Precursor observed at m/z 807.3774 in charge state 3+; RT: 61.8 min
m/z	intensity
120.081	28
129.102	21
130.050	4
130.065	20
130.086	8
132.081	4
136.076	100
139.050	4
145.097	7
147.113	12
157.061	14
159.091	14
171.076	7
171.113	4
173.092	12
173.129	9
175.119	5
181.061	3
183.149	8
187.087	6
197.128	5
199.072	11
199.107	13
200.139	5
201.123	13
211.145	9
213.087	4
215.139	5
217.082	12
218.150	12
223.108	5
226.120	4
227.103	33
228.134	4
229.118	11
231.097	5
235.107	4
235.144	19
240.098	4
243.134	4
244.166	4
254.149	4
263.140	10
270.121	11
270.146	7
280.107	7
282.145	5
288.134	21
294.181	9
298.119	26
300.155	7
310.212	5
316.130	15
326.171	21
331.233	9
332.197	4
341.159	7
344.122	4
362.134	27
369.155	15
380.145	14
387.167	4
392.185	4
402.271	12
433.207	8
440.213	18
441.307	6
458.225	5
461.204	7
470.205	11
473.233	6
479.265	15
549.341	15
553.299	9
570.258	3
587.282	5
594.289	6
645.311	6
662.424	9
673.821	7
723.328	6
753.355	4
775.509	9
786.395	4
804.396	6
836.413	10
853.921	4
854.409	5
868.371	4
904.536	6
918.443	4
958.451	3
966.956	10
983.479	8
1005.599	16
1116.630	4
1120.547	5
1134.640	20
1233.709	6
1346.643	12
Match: EWATPEVFNPEHFLEN[+0.9840]GQFK
Confidence in the match: 0.99
Modifications: deamidation on N16
Precursor mass error: -0.7 ppm
Cleavages seen: 14 of 19
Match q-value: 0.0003
Protein match: Cytochrome P450 2J5 (Cyp2j5, O54749)
Protein's organism: Mus musculus
Order not fixed by the main ion series: E1-W2, V7-N9, P10-E11, G17-Q18
Peak assignments: {"120.081": "Imm-F", "298.119": "b2-18", "129.102": "y1-18", "288.134": "a2", "326.171": "PEV internal", "479.265": "y4", "369.155": "b3-18", "316.130": "b2", "159.091": "Imm-W", "1346.643": "y11", "147.113": "y1", "470.205": "b4-18", "966.956": "y16^2", "836.413": "y7", "294.181": "y2", "983.479": "y8", "130.086": "y1-17", "673.821": "y11^2", "270.146": "ATP internal", "723.328": "y6", "594.289": "y5", "587.282": "PEVFN internal", "1120.547": "y9", "918.443": "y15^2", "753.355": "PEHFLE internal", "853.921": "y14^2", "387.167": "b3", "958.451": "y16-17^2"}

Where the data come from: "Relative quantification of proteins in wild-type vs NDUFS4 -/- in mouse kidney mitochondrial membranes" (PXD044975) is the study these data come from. Species sampled: Mus musculus. Sample details: material: kidney mitochondrial membranes; genotype: wild type; health: healthy; time: age 4-5 weeks. Protein digestion was performed with trypsin. Note that the data were acquired on Q Exactive HF with HCD fragmentation.